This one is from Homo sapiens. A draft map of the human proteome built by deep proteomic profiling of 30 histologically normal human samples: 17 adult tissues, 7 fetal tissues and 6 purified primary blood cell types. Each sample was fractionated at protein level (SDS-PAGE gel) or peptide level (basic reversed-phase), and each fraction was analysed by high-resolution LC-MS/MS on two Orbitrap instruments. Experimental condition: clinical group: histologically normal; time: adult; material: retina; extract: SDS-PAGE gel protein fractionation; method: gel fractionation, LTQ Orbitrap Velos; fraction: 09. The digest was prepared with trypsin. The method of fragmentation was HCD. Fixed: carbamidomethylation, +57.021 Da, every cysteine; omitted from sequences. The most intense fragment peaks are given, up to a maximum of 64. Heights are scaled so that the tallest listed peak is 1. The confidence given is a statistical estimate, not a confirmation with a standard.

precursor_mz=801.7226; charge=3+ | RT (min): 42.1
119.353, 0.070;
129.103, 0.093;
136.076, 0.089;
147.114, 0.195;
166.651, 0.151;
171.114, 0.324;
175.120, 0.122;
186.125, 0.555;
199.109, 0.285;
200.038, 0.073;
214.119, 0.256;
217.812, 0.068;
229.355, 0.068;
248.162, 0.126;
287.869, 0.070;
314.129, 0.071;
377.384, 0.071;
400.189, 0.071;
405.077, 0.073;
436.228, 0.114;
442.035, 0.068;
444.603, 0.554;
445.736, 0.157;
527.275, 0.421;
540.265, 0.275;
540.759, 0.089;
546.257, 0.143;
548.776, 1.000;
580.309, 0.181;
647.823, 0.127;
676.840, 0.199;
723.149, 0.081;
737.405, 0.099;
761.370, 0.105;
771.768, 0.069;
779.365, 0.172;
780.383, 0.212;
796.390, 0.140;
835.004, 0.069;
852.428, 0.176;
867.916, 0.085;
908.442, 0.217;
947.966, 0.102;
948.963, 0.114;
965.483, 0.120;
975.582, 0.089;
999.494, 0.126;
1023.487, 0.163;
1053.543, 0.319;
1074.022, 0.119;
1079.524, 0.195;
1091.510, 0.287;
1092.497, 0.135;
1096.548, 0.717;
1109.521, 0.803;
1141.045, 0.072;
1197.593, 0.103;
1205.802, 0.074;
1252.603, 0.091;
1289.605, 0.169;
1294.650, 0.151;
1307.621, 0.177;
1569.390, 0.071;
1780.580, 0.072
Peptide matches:
1. NVLGHMQQGGSPTPFDR[Deamidated]NFATK 90%
2. NVLGHMQQGGSPTPFDRN[Deamidated]FATK 10%
Modified residues: citrullination on R17
Elemental formula: C104H159N31O33S
Theoretical neutral mass: 2402.1437 Da
Error: +0.9 ppm
Share of listed intensity explained: 61%
Bond coverage: 12 of 21
Organism: Homo sapiens
Order taken from the database: N1-V2, L3-Q7, G9-S11, N18-A20
Fragment annotation (top candidate): 129.103 y1-H2O, 147.114 y1, 171.114 internal LG, 186.125 a2, 199.109 internal PT, 214.119 b2, 248.162 y2, 540.265 y9-NH3++, 546.257 b11-H2O++, 548.776 y9++, 580.309 y5, 647.823 y11++, 737.405 y6, 780.383 b7, 852.428 y7, 867.916 y16-NH3++, 908.442 b8, 999.494 y8, 1079.524 y9-NH3, 1091.510 b11-H2O, 1092.497 b11-NH3, 1096.548 y9, 1109.521 b11, 1197.593 y10, 1289.605 b13-H2O, 1294.650 y11, 1307.621 b13